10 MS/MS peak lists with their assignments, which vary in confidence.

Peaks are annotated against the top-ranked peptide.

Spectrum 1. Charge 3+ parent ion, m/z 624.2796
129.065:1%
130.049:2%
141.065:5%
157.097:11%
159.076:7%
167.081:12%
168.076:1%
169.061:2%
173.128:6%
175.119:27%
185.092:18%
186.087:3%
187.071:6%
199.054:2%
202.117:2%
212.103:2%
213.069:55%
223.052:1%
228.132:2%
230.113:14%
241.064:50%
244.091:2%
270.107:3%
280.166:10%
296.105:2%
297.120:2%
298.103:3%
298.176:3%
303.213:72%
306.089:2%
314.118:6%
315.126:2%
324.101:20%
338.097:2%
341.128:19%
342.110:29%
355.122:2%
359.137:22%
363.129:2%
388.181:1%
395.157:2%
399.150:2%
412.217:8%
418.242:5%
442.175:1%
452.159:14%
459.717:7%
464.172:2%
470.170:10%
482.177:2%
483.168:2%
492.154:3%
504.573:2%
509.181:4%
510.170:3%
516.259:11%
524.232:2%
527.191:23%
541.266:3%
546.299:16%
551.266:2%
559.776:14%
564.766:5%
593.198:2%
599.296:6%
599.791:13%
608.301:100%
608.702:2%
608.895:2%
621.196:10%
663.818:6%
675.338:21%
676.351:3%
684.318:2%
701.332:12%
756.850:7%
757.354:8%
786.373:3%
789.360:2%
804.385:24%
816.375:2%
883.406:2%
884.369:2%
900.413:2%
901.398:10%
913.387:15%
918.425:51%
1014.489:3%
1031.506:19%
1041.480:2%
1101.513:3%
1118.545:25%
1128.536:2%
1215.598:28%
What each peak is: y10 2+ (608.301), y2 (303.213), y7 (918.425), y10 (1215.598), y1 (175.119), y9 (1118.545), y6 (804.385), b5 (527.191), b3 (359.137), y5 (675.338), b3-H2O (341.128), y8 (1031.506), internal PS (185.092), y4 (546.299), y9 2+ (559.776), b4-H2O (452.159), y10-NH3 2+ (599.791), internal PS-H2O (167.081), y12 2+ (701.332), internal PS-CO (157.097), y8 2+ (516.259), internal PSL-H2O (280.166), y7-NH3 (901.398), b4 (470.170), internal PSLN (412.217), y13 2+ iso1 (757.354), y13 2+ (756.850), internal GE-CO (159.076), y7 2+ (459.717), y10-H2O 2+ (599.296), internal GE (187.071), y11-H2O 2+ (663.818), y3 (418.242), internal Q(-17.03)G-CO (141.065), b5-H2O (509.181), internal PSL (298.176), y8-NH3 (1014.489), internal TQ(-17.03)G (270.107), y6-H2O (786.373), internal Q(-17.03)GE (298.103), y9-NH3 (1101.513), b5-NH3 (510.170), internal TQ(-17.03)GE (399.150), y9-NH3 2+ (551.266), internal NE (244.091), internal LN (228.132), y7-H2O (900.413), internal Q(-17.03)G (169.061), internal Q(-17.03)GEP (395.157), a4 (442.175)
Top candidate: C(+57.02)PTQ(-17.03)GEPSLNEEQDKR
How sure: likely

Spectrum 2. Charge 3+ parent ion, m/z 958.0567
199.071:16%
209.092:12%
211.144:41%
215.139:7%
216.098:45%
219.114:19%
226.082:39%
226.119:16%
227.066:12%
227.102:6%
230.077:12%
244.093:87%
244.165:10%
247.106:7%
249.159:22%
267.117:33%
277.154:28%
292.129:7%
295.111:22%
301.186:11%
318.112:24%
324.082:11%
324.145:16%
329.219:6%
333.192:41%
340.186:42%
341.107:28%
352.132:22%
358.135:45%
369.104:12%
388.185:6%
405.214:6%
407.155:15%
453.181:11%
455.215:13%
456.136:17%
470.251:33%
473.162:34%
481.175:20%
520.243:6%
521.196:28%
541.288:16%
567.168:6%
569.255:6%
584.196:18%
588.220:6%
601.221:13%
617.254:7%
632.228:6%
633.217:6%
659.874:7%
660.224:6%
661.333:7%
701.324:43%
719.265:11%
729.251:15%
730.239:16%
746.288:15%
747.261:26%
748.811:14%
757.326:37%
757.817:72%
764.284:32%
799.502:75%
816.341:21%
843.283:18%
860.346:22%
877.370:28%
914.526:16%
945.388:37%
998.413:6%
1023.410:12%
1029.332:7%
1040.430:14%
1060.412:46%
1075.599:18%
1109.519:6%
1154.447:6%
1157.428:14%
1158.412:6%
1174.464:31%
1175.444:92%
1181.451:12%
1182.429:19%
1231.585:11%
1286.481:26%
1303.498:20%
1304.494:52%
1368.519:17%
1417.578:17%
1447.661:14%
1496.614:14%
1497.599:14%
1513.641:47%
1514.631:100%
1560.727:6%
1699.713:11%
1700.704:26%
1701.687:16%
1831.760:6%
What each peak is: y12 (1514.631), y9 (1175.444), b2 (244.093), y12 2+ (757.817), y10 (1304.494), y8 (1060.412), a2 (216.098), b3 (358.135), y5 (701.324), internal EPL (340.186), y2 (333.192), internal PL (211.144), b2-H2O (226.082), y7 (945.388), b4 (473.162), y3 (470.251), internal YM-CO (267.117), b6 (764.284), internal YI (277.154), b3-NH3 (341.107), b7 (877.370), internal NDQY (521.196), b6-NH3 (747.261), y10-H2O (1286.481), y14 (1700.704), internal MGE (318.112), internal YMG (352.132), internal YM (295.111), internal YI-CO (249.159), b7-NH3 (860.346), y6 (816.341), internal YMGE (481.175), b5-NH3 (584.196), y11 (1417.578), b4-NH3 (456.136), internal HW (324.145), y4 (541.288), internal DQY (407.155), y12-H2O 2+ (748.811), y9-H2O (1157.428), y12-H2O (1496.614), y12-NH3 (1497.599), b8 (1040.430), b5 (601.221), internal PLEN(+0.98) (455.215), b2-NH3 (227.066), internal EP-H2O (209.092), b8-NH3 (1023.410), internal ND (230.077), internal QY (292.129), internal EP (227.102), y9-NH3 (1158.412), internal QYI (405.214), internal DQYI (520.243), b9-NH3 (1154.447), y9 2+ (588.220)
Top candidate: NENDQYIYMGEPLEN(+0.98)DEDC(+57.02)AHWK with an M+1 precursor
How sure: probable

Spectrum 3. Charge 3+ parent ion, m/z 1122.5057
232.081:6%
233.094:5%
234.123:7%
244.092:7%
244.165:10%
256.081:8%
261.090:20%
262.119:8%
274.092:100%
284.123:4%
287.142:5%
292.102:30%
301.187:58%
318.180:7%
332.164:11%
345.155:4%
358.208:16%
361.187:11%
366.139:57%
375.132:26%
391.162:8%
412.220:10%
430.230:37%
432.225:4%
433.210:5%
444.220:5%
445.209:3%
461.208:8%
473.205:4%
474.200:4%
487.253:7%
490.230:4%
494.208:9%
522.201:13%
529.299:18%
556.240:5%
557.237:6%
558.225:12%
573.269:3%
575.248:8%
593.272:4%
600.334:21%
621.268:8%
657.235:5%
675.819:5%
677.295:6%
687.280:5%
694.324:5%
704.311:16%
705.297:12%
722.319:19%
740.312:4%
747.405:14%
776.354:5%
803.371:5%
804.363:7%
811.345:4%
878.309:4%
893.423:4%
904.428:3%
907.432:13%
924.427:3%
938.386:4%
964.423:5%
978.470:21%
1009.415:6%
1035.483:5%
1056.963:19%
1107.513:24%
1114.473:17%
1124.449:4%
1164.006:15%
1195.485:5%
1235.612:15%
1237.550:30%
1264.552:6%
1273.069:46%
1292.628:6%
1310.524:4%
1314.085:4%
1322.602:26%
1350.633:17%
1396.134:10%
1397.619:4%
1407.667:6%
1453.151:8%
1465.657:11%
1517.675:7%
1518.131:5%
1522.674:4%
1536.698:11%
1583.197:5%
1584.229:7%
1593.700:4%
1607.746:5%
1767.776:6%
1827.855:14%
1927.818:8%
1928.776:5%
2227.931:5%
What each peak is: y3 (301.187), y22 2+ (1273.069), y4 (430.230), y21 2+ (1237.550), internal MEN (375.132), y23 2+ (1322.602), y10 (1107.513), y6 (600.334), y9 (978.470), internal ME (261.090), y18 2+ (1056.963), b6 (722.319), y5 (529.299), y12 (1350.633), y19 2+ (1114.473), b6-H2O (704.311), y20 2+ (1164.006), y11 (1235.612), y7 (747.405), internal MENF (522.201), y8 (907.432), b6-NH3 (705.297), b5-NH3 (558.225), y14 (1536.698), internal NFV (361.187), y13 (1465.657), b3 (332.164), y24 2+ (1396.134), y2 (244.165), y4-H2O (412.220), internal ENF (391.162), y17 (1927.818), y25 2+ (1453.151), b4 (461.208), internal NF (262.119), b5 (575.248), internal EN (244.092), internal FVA (318.180), y15 2+ (804.363), y26 2+ (1517.675), internal NF-CO (234.123), y16 (1767.776), b5-H2O (557.237), y22-NH3 2+ (1264.552), internal ME-CO (233.094), y12 2+ (675.819), a4 (433.210), y15 (1607.746), y19 (2227.931), b7-H2O (803.371), y27 2+ (1583.197), a6 (694.324), internal EGP (284.123), internal VMEN (474.200), y23-NH3 2+ (1314.085), internal ENFV (490.230), internal NFVA (432.225), y8-H2O 2+ (445.209)
Top candidate: TVMENFVAFVDK(+57.02)C(+57.02)C(+57.02)AADDKEAC(+57.02)FAVEGPK
How sure: likely

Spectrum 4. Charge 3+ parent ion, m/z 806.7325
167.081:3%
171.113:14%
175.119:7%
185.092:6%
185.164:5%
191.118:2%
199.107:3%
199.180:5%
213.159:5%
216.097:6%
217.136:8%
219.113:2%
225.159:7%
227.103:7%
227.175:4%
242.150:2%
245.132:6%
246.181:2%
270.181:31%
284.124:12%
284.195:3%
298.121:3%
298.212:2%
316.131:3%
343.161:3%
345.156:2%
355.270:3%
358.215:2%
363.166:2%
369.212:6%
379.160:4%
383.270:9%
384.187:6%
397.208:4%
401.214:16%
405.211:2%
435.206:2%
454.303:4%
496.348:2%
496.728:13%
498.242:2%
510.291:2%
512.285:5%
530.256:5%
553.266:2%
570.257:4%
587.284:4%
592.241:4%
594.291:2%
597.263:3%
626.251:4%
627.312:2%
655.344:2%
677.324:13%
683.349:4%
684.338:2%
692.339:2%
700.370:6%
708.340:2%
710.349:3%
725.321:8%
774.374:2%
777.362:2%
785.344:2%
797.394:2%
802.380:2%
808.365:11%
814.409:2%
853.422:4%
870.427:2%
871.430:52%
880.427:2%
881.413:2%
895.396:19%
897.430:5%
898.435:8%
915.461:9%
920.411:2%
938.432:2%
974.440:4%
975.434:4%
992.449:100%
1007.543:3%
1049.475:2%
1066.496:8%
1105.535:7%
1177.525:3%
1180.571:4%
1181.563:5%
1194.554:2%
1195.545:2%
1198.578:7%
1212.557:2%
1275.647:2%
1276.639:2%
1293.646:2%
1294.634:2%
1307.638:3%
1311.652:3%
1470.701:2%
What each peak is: y8 (992.449), y7 (895.396), y3 (401.214), internal GI (171.113), y8 2+ (496.728), y5 (677.324), internal PEG (284.124), y6 (808.365), b8 (915.461), a2 (217.136), b8-NH3 (898.435), y9 (1105.535), internal PE (227.103), y1 (175.119), b11 (1198.578), internal PS (185.092), y3-NH3 (384.187), b2 (245.132), b6 (700.370), internal NT (216.097), y4 (530.256), internal LL-CO (199.180), b6-NH3 (683.349), internal PEGI (397.208), y8-H2O (974.440), internal LL (227.175), internal PSMFE (592.241), b5-NH3 (570.257), b5 (587.284), b11-H2O (1180.571), internal GII (284.195), internal TP (199.107), internal LDN (343.161), internal PSM-H2O (298.121), internal PSM (316.131), b12 (1311.652), internal PS-H2O (167.081), b12-NH3 (1294.634), internal PEGII (510.291), b7 (814.409), y11 (1275.647), y9 2+ (553.266), b7-NH3 (797.394), b3 (358.215), b12-H2O (1293.646)
Top candidate: MLLDNINTPEGIIPSMFEPER with an M+2 precursor
How sure: probable

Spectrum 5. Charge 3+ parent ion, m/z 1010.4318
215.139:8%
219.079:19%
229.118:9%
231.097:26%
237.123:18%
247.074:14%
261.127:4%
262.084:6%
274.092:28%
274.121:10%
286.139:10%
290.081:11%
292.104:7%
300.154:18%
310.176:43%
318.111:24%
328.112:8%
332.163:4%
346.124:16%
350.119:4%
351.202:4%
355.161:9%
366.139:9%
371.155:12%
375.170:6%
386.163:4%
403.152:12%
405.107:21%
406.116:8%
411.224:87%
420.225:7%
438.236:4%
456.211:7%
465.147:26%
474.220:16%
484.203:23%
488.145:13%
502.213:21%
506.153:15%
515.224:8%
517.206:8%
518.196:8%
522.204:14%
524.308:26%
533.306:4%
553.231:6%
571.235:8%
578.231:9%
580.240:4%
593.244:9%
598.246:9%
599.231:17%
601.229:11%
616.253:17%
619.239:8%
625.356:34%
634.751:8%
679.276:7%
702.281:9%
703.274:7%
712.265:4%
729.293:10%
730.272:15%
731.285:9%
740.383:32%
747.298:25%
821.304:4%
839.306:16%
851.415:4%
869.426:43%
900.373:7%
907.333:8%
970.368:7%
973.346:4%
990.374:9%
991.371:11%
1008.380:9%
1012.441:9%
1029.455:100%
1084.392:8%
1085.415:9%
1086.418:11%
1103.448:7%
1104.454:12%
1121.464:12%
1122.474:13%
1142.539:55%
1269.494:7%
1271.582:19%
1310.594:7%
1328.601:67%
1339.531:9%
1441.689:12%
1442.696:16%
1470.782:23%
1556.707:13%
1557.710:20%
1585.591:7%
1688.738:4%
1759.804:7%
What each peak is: y8 (1029.455), y3 (411.224), y11 (1328.601), y9 (1142.539), y7 (869.426), y2 (310.176), y5 (625.356), y6 (740.383), internal M(+15.99)AMD (465.147), y4 (524.308), b2 (231.097), b7 (747.298), internal AMD (318.111), b5-H2O (484.203), internal C(+57.02)ED (405.107), b5 (502.213), y13 iso1 (1557.710), y10 (1271.582), internal M(+15.99)A (219.079), internal LGE (300.154), b6 (616.253), b6-NH3 (599.231), a5 (474.220), b3 (346.124), y12 iso1 (1442.696), b7-NH3 (730.272), internal C(+57.02)EDT (506.153), internal MD (247.074), internal C(+57.02)TLM(+15.99) (522.204), b10 iso1 (1122.474), y13 (1556.707), b10-H2O iso1 (1104.454), b10 (1121.464), y12 (1441.689), b9-H2O iso1 (991.371), internal C(+57.02)E (290.081), b7-H2O (729.293), internal DLG (286.139), internal LC(+57.02) (274.121), internal DL (229.118), b12 (1339.531), b9-H2O (990.374), b9 (1008.380), b6-H2O (598.246), internal TL (215.139), b8 (907.333), b3-H2O (328.112), b10-H2O (1103.448), y11-H2O (1310.594), b14 (1585.591), internal C(+57.02)TL (375.170), internal C(+57.02)T (262.084), internal LM(+15.99) (261.127), internal M(+15.99)AM (350.119), internal LM(+15.99)A (332.163), y7-H2O (851.415)
Top candidate: TEDGVNMC(+57.02)TLM(+15.99)AMDLGELC(+57.02)EDTITYK with an M+3 precursor
How sure: possible
Next best: TEDGVNMC(+57.02)TLM(+15.99)AMDLGELC(+57.02)EDTLTYK with an M+3 precursor, possible

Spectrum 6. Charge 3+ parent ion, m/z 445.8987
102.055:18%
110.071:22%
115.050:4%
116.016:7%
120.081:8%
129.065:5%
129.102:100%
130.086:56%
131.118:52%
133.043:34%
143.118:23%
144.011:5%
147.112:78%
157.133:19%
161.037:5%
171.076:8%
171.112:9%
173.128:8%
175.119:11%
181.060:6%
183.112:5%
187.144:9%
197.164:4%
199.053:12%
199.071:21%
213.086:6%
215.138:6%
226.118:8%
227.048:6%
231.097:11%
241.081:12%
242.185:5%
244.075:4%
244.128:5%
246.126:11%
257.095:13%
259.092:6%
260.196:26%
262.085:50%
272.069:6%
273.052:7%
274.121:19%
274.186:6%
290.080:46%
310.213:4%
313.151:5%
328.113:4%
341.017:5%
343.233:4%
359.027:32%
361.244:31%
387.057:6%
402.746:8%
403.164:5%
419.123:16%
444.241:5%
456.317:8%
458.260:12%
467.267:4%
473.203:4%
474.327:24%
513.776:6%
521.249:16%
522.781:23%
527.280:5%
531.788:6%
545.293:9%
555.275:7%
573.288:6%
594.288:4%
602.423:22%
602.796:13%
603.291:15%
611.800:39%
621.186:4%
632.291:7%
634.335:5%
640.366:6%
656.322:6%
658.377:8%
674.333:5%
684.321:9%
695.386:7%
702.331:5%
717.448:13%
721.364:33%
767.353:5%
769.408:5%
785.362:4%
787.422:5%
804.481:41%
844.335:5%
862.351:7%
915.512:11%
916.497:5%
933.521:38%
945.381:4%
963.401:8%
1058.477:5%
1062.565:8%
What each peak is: y1-H2O (129.102), y1 (147.112), y1-NH3 (130.086), y7 (804.481), y10 2+ (611.800), y8 (933.521), C(cam) immonium (133.043), y3 (361.244), y2 (260.196), y4 (474.327), y9-H2O 2+ (522.781), y5 (602.423), b2 (274.121), E immonium (102.055), internal C(+57.02)EE (419.123), y10-NH3 2+ (603.291), y10-H2O 2+ (602.796), y6 (717.448), y8-H2O 2+ (458.260), a2 (246.126), y8-H2O (915.512), y4-H2O (456.317), y9 (1062.565), y7 2+ (402.746), b7 (862.351), y9 2+ (531.788), y2-H2O (242.185), internal SDKL (444.241), y8-NH3 (916.497), b9-H2O (1058.477), b3 (403.164), y8 2+ (467.267), y3-H2O (343.233)
Top candidate: LC(+57.02)EESDKLTLK
How sure: likely

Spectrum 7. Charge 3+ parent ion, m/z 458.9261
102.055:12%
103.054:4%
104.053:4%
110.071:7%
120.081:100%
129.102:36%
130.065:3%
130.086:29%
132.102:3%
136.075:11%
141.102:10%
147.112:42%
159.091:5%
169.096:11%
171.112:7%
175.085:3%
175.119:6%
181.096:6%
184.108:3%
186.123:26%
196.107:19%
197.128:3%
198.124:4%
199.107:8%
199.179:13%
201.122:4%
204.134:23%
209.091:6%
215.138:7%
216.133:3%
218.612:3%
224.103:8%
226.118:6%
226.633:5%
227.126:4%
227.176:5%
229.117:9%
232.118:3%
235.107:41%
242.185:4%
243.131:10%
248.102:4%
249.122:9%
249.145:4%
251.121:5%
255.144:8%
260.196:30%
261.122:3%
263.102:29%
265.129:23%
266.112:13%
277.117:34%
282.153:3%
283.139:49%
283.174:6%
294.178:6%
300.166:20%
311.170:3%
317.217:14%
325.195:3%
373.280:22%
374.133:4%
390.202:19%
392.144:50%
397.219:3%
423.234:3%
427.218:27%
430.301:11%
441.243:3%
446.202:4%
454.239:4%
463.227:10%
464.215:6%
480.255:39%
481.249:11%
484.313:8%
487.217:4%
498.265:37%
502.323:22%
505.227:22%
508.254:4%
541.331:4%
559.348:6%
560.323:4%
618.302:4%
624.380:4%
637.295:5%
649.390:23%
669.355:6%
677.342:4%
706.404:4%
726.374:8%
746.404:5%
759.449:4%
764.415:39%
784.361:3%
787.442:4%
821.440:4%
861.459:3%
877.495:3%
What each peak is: F immonium (120.081), internal DFE (392.144), b2-NH3 (283.139), y1 (147.112), internal DF-CO (235.107), y6 (764.415), b4-H2O (480.255), b4 (498.265), y1-H2O (129.102), internal FE (277.117), y2 (260.196), y1-NH3 (130.086), internal DF (263.102), internal PTLD (427.218), y5 (649.390), y3 (373.280), y4 (502.323), internal LDFE (505.227), b2 (300.166), internal FEL (390.202), internal LI-CO (199.179), E immonium (102.055), internal EL (243.131), internal LD (229.117), internal FE-CO (249.122), y4-H2O (484.313), b6 (726.374), internal PT (199.107), internal TL (215.138), internal PT-CO (171.112), internal PT-H2O (181.096), internal LI (227.176), y6-H2O (746.404), internal DFE-H2O (374.133), internal LD-CO (201.122), y2-H2O (242.185), y5 2+ (325.195), y7 (877.495), b2-H2O (282.153), b3 (397.219), internal TL-H2O (197.128)
Top candidate: (+57.02)-NKPTLDFELIK
How sure: possible
Next best: NK(+57.02)PTLDFELIK, unlikely

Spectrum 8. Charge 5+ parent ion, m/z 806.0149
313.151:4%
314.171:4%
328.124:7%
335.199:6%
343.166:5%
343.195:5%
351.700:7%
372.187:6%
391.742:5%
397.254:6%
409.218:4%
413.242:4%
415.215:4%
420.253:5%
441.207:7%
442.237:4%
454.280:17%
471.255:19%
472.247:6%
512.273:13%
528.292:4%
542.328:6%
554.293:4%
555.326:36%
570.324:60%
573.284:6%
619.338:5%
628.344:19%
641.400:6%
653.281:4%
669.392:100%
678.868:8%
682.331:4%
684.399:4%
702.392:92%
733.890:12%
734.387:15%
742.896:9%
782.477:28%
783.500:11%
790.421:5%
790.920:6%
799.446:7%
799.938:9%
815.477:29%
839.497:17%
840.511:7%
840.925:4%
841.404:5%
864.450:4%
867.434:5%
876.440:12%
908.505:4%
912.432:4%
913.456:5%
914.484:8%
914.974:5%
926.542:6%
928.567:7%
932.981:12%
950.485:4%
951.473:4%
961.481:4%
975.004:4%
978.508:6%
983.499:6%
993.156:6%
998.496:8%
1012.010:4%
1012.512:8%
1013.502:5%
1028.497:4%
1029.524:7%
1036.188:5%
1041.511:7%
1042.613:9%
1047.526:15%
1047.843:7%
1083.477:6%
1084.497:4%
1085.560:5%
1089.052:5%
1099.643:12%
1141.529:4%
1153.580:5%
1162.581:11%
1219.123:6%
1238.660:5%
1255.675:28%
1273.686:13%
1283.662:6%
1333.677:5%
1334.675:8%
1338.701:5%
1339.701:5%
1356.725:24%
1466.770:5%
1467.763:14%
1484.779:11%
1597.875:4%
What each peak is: none
Top candidate: no peptide assigned

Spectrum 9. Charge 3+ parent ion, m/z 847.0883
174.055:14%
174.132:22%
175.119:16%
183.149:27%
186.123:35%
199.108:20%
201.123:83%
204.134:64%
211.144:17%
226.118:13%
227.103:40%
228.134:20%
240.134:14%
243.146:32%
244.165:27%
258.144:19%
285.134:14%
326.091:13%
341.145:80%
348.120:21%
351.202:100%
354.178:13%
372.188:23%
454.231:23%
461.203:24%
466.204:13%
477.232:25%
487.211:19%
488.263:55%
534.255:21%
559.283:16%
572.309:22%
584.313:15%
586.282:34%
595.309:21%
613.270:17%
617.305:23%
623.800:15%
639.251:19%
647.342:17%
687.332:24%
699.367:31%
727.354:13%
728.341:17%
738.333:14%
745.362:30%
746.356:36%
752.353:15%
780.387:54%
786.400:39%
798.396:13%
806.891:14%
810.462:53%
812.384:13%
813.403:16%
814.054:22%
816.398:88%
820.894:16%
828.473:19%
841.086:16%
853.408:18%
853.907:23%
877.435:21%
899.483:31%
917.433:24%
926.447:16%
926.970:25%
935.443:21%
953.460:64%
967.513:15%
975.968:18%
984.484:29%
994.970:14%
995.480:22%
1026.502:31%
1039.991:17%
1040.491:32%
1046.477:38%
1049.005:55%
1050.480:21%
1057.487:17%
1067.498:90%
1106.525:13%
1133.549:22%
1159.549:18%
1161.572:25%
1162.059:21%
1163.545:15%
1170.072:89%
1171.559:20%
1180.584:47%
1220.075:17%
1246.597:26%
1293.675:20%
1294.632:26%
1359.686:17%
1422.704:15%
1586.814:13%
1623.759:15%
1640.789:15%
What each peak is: y3 (351.202), y9 (1067.498), y20 2+ (1170.072), y7 (816.398), b2 (201.123), y2 (204.134), y8 (953.460), y4 (488.263), y17 2+ (1049.005), y20 3+ (780.387), y10 (1180.584), b8 (786.400), y2-H2O (186.123), internal GGK (243.146), y17-NH3 2+ (1040.491), b18 2+ (1026.502), b9 (899.483), y6 (745.362), y16 2+ (984.484), b11 (1246.597), y8 2+ (477.232), y15 2+ (926.970), y20-NH3 2+ (1161.572), internal IW(+31.99)E (461.203), b7 (687.332), internal GGKE (372.188), y5 (617.305), b6 (572.309), y9 2+ (534.255), internal W(+31.99)E (348.120), y14 2+ (877.435), y9-NH3 (1050.480), y8-H2O (935.443), internal LN (228.134), y11 (1293.675), b3 (258.144), y16-NH3 2+ (975.968), y11 2+ (647.342), y6-NH3 (728.341), b12 (1359.686), y17-H2O 2+ (1039.991), y13 2+ (820.894), b10 2+ (559.283), p-H2O 3+ (841.086), y21 3+ (813.403), b11 2+ (623.800), y13-NH3 (1623.759), y13 (1640.789), y12 (1422.704), internal HF (285.134), b3-H2O (240.134), y6-H2O (727.354), y7-H2O (798.396), b14 (1586.814), internal HAQE (466.204), y13-NH3 2+ (812.384)
Top candidate: TVGGKEDVIW(+31.99)ELLNHAQEHFGK
How sure: probable

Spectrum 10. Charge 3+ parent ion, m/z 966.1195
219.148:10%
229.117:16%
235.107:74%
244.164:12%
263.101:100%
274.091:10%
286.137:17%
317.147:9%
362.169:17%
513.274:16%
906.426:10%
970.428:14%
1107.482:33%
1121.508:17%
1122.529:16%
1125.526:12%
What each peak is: b2 (263.101), a2 (235.107), y10 (1107.482), internal VEG (286.137), b3 (362.169), internal VE (229.117), y9 (970.428), y21 2+ (1125.526)
Top candidate: DFVEGVSGGSWVDIVLEHGSC(+57.02)VTTMSK
How sure: possible
Next best: DFVEGVSGGSWVDIVLEHGSC(+57.02)VTTM(+15.99)AK, unlikely

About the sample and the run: Organisms in this study: Aedes aegypti and Dengue virus. The study looks for Aedes aegypti salivary gland proteins that bind dengue virus particles. Sucrose-purified DENV2 virions were incubated with or without salivary gland extract, re-purified on a sucrose gradient and analysed by LC-MS/MS in three biological replicates. Candidate binders were then tested by RNAi in cells and mosquitoes. DENV2 virions grown in C6/36 cells, sucrose-gradient purified, incubated 1 h at 30 °C with or without salivary gland extract, re-purified, heat inactivated, precipitated, trypsin digested; LC-MS/MS on Orbitrap; Mascot/Scaffold search. Cleaved with trypsin.